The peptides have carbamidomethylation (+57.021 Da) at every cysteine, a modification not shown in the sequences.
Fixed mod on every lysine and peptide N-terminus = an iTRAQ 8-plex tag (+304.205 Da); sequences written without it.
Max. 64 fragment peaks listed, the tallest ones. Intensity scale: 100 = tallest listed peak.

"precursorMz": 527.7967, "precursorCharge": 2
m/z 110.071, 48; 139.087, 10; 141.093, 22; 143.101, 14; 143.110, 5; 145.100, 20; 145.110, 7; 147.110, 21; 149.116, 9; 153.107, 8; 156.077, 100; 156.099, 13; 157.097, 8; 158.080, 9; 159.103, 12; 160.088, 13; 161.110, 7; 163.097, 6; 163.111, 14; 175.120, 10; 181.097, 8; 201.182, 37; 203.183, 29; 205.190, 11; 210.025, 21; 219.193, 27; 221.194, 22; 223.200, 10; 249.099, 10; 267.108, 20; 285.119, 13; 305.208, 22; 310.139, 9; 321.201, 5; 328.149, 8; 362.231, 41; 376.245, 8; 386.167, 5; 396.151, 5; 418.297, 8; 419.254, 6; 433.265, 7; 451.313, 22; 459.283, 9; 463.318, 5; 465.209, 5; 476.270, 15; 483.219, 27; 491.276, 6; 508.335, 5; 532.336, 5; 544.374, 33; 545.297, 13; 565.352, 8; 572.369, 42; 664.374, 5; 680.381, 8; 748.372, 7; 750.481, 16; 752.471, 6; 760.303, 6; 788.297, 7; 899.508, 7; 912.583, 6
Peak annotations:
110.071,immonium H
156.077,y1
267.108,y2-H2O
285.119,y2
310.139,internal PTE-H2O
328.149,internal PTE
362.231,b1
386.167,y3
459.283,b2
465.209,y4-H2O
483.219,y4
544.374,a3
572.369,b3
899.508,b6
Proposed sequence: GPIPTEH
Conf.: high, 99%
Alternative assignments: none close
Mods: only the fixed ones | Chemical formula: C40[13C]7H75N12[15N]O14 | Precursor error: +2.5 ppm | Cleavage: one end was not made by the enzyme

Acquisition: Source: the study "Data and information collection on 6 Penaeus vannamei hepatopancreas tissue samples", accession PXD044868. Sample: Penaeus vannamei. Hepatopancreas protein extraction, iTRAQ labelling of pooled subgroups (3 per group), LC-MS/MS on a Q Exactive HF. Experimental condition: material: hepatopancreas; treatment: white spot syndrome virus infection; time: 12 h post infection. The proteins underwent trypsin digestion. Spectrometer: Q Exactive HF.